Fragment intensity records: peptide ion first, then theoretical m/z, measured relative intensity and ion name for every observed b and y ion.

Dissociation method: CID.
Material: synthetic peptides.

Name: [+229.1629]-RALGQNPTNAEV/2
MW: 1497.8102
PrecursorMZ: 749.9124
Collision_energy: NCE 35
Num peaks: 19
386.271 50 b1
435.261 40 b6^2
457.308 40 b2
483.788 20 b7^2
533.257 10 y5
534.312 70 b8^2
570.393 70 b3
591.333 559 b9^2
627.414 410 b4
630.309 110 y6
691.373 999 b11^2
755.473 30 b5
869.515 230 b6
929.432 10 y9
1042.516 10 y10
1067.616 30 b8
1113.553 10 y11
1181.659 30 b9
1252.696 30 b10

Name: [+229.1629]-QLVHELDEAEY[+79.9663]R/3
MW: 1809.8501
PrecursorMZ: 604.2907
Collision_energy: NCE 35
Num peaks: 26
354.224 480 b4^2
358.229 70 b1
418.149 360 y2
418.745 999 b5^2
471.313 190 b2
475.287 460 b6^2
488.195 20 y7^2
532.801 979 b7^2
547.191 170 y3
552.716 40 y8^2
570.381 799 b3
597.322 120 b8^2
618.228 300 y4
621.245 160 y9^2
632.840 190 b9^2
670.780 10 y10^2
697.362 300 b10^2
707.440 190 b4
747.271 90 y5
818.877 50 b11^2
836.483 40 b5
862.298 539 y6
949.567 10 b6
975.382 360 y7
1104.425 90 y8
1241.483 20 y9

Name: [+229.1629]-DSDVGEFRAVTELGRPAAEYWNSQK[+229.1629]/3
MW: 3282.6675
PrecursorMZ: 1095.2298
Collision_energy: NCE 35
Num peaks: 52
345.197 182 b1
376.276 272 y1
504.334 91 y2
547.256 409 b3
568.283 45 b8^2
591.366 227 y3
592.301 91 y7^2
603.801 45 b9^2
646.325 91 b4
653.335 363 b10^2
703.346 136 b5
705.409 227 y4
711.864 45 y10^2
768.381 182 b12^2
789.915 91 y11^2
818.426 681 y12^2
824.923 45 b13^2
832.389 500 b6
853.433 91 b14^2
874.968 590 y13^2
891.489 182 y5
931.484 454 b15^2
939.489 182 y14^2
979.457 182 b7
990.013 363 y15^2
1015.529 136 b17^2
1039.547 318 y16^2
1051.047 272 b18^2
1054.552 681 y6
1075.066 954 y17^2
1115.569 318 b19^2
1135.558 91 b8
1153.116 91 y18^2
1183.594 91 y7
1197.100 136 b20^2
1226.650 772 y19^2
1254.632 136 y8
1290.140 136 b21^2
1291.172 272 y20^2
1305.664 136 b10
1319.682 91 y21^2
1325.669 45 y9
1347.161 136 b22^2
1369.217 999 y22^2
1390.677 91 b23^2
1406.711 91 b11
1422.721 545 y10
1426.730 45 y23^2
1454.707 182 b24^2
1470.246 363 y24^2
1535.754 272 b12
1748.928 91 y13

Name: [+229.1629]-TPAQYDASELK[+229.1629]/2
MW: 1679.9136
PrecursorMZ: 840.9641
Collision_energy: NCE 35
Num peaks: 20
331.218 400 b1
376.276 240 y1
489.360 330 y2
499.308 70 b3
618.402 120 y3
627.366 190 b4
675.859 270 y10^2
705.434 200 y4
776.472 869 y5
790.430 110 b5
891.498 240 y6
905.457 719 b6
976.494 100 b7
1054.562 220 y7
1063.526 60 b8
1182.620 80 y8
1192.568 230 b9
1253.657 50 y9
1305.652 120 b10
1350.710 999 y10

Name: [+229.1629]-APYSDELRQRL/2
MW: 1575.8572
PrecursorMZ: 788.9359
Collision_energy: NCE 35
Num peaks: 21
288.203 10 y2
301.207 160 b1
398.260 10 b2
407.748 20 y6^2
416.262 50 y3
561.323 30 b3
572.363 30 y4
581.309 50 b8^2
638.836 230 y10^2
645.338 30 b9^2
648.355 30 b4
685.447 150 y5
723.389 999 b10^2
763.382 739 b5
814.489 400 y6
892.425 210 b6
929.516 20 y7
1005.509 30 b7
1161.610 60 b8
1276.664 100 y10
1289.669 30 b9

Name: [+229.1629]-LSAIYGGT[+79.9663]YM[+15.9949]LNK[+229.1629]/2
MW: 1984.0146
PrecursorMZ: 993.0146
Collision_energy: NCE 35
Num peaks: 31
343.254 170 b1
376.276 430 y1
430.286 360 b2
490.319 180 y2
501.323 470 b3
547.761 20 y6^2
576.272 30 y7^2
603.403 230 y3
604.783 50 y8^2
614.407 769 b4
686.315 200 y9^2
742.857 30 y10^2
750.438 170 y4
777.471 569 b5
778.375 220 y11^2
821.891 60 y12^2
834.492 290 b6
891.514 210 b7
913.501 999 y5
1072.528 30 b8
1094.516 40 y6
1151.537 70 y7
1208.558 280 y8
1235.591 20 b9
1371.622 220 y9
1382.626 80 b10
1484.706 70 y10
1495.711 80 b11
1555.743 40 y11
1609.753 110 b12
1642.775 70 y12